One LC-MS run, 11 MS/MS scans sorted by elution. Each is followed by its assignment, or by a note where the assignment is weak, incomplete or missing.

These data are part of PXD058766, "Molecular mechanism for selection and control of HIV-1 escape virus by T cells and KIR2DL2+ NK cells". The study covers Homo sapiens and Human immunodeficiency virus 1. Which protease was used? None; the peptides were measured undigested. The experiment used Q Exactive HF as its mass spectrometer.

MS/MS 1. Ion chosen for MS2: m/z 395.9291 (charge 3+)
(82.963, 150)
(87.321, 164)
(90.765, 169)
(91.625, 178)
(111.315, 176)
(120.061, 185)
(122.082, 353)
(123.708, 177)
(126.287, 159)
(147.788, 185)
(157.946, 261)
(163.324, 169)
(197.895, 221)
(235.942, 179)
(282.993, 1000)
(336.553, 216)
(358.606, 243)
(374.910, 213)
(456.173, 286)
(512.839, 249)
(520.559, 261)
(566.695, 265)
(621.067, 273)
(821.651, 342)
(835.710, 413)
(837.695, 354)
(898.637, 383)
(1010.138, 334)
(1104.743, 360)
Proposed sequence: no reliable match
Observed mass: 1184.765 Da

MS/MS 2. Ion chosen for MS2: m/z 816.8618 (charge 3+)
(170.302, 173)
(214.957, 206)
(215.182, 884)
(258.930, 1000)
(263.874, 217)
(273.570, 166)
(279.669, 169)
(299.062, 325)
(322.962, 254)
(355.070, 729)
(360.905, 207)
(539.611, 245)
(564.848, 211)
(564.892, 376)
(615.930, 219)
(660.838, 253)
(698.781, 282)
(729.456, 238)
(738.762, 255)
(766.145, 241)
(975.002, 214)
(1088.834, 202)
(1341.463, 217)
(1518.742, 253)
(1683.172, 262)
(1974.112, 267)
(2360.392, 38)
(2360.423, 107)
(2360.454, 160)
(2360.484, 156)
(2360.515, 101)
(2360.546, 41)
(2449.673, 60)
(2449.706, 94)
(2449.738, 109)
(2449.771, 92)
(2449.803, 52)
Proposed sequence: unassigned
Observed mass: 2447.564 Da

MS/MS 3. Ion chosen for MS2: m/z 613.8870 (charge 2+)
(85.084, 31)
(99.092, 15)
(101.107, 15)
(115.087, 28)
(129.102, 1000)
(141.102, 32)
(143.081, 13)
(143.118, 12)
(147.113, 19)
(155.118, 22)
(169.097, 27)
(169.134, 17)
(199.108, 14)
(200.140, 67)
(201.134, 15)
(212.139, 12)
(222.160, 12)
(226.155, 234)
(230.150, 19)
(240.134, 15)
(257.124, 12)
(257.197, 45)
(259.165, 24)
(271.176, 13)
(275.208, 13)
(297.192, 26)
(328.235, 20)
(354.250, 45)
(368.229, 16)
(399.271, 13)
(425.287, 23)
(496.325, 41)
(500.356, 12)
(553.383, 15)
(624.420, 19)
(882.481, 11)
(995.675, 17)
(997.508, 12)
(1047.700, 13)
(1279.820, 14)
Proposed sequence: no reliable match
Observed mass: 1225.759 Da

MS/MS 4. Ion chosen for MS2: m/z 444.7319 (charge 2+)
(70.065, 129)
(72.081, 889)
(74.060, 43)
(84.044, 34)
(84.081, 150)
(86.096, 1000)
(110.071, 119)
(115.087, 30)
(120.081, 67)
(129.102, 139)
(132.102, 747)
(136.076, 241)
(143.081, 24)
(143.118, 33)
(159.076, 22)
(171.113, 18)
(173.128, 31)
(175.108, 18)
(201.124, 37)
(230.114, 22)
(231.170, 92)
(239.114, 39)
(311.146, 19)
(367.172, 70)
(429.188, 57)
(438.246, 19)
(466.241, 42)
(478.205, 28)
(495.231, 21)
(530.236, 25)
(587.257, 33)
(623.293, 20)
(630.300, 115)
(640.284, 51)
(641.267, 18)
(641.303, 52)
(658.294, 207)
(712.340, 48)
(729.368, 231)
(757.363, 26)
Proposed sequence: YQHTGAVL (confidence 0.85)
Source protein: Mitotic checkpoint protein BUB3 (BUB3, O43684)
Residues: 53-60
Taxon: Homo sapiens
Observed mass: 887.449 Da
Fragment annotation:
imm V: 72.08
imm T: 74.06
imm Q-NH3: 84.04
imm L/I: 86.10
imm H: 110.07
y1: 132.10
imm Y: 136.08
internal AV-CO: 143.12
internal TG: 159.08
internal AV: 171.11
internal TGA: 230.11
y2: 231.17
internal HT: 239.11
internal QHT: 367.17
b3: 429.19
b4: 530.24
b5: 587.26
a6: 630.30
b6-H2O: 640.28
b6-NH3: 641.27
b6: 658.29
a7: 729.37
b7: 757.36

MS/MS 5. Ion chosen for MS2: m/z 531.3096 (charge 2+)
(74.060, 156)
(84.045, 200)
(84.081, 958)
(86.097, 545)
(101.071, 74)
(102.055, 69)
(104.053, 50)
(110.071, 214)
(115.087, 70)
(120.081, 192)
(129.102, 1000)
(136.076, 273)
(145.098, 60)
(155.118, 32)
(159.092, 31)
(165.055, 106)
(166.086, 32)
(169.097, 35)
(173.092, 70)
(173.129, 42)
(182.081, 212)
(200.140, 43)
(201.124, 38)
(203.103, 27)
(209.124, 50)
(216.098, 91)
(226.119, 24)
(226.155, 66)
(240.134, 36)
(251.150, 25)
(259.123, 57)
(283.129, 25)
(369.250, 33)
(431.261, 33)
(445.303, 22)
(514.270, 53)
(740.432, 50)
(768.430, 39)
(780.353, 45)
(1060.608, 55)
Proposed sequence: unknown
Observed mass: 1060.605 Da

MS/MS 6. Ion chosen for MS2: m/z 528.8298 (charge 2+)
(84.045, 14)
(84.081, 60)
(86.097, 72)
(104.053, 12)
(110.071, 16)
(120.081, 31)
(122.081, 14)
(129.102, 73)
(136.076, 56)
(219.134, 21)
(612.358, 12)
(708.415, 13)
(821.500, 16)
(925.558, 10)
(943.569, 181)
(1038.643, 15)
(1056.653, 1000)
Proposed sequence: LGRLRELSL (confidence 0.90)
Source protein: TLR4 interactor with leucine rich repeats (TRIL, Q7L0X0)
Residues: 324-332
Taxon: Homo sapiens
Observed mass: 1055.645 Da
Fragment annotation:
imm E-H2O: 84.05
imm L/I: 86.10
y2: 219.13
b6-NH3: 708.42
b7-NH3: 821.50
b8: 925.56
y8: 943.57
precursor: 1056.65

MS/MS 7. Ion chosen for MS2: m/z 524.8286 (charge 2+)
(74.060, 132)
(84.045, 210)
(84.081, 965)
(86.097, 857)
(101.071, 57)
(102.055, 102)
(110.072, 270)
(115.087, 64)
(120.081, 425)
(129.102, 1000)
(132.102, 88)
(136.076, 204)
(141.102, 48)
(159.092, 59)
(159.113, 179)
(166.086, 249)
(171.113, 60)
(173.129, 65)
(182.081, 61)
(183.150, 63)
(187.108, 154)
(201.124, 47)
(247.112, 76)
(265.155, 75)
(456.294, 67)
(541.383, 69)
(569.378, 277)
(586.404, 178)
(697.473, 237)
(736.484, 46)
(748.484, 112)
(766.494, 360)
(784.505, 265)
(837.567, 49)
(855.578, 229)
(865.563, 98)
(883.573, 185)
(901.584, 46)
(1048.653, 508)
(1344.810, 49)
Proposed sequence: RISVIKSVF (confidence 0.95)
Source protein: ATPase family AAA domain-containing protein 5 (ATAD5, Q96QE3)
Residues: 1771-1779
Taxon: Homo sapiens
Observed mass: 1047.643 Da
Fragment annotation:
imm K-NH3: 84.08
imm L/I: 86.10
imm F: 120.08
y1: 166.09
y2: 265.16
b4: 456.29
a5: 541.38
b5: 569.38
b6: 697.47
b7-H2O: 766.49
b7: 784.51
a8: 855.58
b8-H2O: 865.56
b8: 883.57
precursor: 1048.65

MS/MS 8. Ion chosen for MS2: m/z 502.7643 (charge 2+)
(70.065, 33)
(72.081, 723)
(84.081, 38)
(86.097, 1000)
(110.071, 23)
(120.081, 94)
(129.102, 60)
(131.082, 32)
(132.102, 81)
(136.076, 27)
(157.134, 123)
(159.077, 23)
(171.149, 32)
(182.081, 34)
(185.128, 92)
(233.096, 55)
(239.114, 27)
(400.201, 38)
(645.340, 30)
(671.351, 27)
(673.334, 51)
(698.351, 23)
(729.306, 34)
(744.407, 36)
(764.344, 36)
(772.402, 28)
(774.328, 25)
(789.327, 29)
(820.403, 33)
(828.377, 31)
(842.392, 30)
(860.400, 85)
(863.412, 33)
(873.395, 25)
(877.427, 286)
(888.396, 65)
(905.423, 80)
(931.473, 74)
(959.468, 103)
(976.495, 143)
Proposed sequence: no reliable match
Observed mass: 1003.514 Da

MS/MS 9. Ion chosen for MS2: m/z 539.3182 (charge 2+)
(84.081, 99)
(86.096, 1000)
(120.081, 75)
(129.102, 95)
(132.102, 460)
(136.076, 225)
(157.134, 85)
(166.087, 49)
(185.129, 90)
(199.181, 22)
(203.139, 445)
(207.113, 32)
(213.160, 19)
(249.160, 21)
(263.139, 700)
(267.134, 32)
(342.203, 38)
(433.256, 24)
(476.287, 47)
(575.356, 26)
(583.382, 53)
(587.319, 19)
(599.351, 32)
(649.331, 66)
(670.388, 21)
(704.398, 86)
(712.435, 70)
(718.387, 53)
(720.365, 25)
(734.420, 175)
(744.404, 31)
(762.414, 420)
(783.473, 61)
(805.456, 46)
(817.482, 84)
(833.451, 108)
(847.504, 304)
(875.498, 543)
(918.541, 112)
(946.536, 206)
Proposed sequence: YLRDTLLAL (confidence 0.95)
Source protein: Membrane-associated tyrosine- and threonine-specific cdc2-inhibitory kinase (PKMYT1, Q99640)
Residues: 213-221
Taxon: Homo sapiens
Observed mass: 1076.622 Da
Fragment annotation:
imm L/I: 86.10
y1: 132.10
imm Y: 136.08
y2-H2O: 185.13
y2: 203.14
a2: 249.16
b3: 433.26
b5: 649.33
a6: 734.42
b6-H2O: 744.40
b6: 762.41
y7-H2O: 783.47
a7: 847.50
b7: 875.50
a8: 918.54
b8: 946.54

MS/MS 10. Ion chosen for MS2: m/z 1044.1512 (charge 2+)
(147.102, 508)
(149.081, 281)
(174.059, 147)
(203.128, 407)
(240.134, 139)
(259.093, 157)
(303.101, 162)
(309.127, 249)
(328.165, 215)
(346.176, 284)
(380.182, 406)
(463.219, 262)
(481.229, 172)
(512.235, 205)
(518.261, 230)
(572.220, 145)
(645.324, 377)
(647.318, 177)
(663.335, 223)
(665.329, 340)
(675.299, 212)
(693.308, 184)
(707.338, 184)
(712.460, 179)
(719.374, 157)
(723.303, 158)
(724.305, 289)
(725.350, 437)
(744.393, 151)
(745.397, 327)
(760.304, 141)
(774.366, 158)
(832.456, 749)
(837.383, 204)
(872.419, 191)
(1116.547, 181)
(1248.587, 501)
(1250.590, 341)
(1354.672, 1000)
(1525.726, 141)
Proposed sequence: no confident match
Observed mass: 2086.288 Da

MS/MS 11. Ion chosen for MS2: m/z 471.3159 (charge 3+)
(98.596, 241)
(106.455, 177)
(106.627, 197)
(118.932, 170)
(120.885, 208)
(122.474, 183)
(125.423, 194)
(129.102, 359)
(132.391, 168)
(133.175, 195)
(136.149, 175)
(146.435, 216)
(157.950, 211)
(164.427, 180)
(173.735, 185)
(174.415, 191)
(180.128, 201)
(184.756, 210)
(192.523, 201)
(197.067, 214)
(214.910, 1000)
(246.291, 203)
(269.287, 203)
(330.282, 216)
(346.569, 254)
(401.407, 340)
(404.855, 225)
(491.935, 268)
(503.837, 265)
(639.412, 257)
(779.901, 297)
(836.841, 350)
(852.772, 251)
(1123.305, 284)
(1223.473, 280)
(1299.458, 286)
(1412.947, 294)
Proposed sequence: no peptide assigned
Observed mass: 1410.926 Da